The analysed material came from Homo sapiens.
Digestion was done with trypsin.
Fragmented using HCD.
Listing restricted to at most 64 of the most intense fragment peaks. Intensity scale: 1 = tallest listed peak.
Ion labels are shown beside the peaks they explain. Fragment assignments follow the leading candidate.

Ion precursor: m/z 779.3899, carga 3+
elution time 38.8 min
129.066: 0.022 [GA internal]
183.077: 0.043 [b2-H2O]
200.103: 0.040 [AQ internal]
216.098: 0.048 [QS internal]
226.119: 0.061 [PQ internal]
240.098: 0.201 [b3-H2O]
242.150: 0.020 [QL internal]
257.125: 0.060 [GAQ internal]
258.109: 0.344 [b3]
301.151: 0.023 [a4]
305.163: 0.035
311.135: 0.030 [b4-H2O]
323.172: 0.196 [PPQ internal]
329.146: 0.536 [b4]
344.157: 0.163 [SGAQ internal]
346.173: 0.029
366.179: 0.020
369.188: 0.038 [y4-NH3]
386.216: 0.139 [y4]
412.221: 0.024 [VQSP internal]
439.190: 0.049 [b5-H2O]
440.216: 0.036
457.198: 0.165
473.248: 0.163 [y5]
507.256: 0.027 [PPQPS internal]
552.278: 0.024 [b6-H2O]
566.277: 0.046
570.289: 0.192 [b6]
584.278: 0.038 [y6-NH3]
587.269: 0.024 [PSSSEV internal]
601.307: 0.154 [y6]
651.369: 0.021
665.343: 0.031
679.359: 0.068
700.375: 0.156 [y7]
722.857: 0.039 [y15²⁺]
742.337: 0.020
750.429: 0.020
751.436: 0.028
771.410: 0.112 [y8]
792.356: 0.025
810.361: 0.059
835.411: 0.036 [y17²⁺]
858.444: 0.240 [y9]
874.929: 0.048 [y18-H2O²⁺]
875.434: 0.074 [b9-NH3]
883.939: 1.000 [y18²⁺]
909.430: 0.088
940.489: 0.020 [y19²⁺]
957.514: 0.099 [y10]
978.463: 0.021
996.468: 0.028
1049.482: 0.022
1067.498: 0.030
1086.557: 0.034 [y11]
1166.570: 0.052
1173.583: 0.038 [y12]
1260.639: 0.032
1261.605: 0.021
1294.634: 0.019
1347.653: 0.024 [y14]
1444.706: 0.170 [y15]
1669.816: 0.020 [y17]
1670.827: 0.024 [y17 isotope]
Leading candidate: [Acetyl]-ASGAQLPPQPSSSEVSAVQSPGGR (99%)
Modifications: acetylation on the N-terminus
Molecular formula: C97H158N30O37
Monoisotopic mass: 2335.1404 Da
Precursor error: +3.2 ppm
Explained intensity: 84%
From protein: Cyclin-I2 (CCNI2, Q6ZMN8)
Position in protein: 2-25
Protein's organism: Homo sapiens
Precursor neutral mass: 2335.148 Da
Residues the ladder does not order: A1-G3, P8-Q9, P21-R24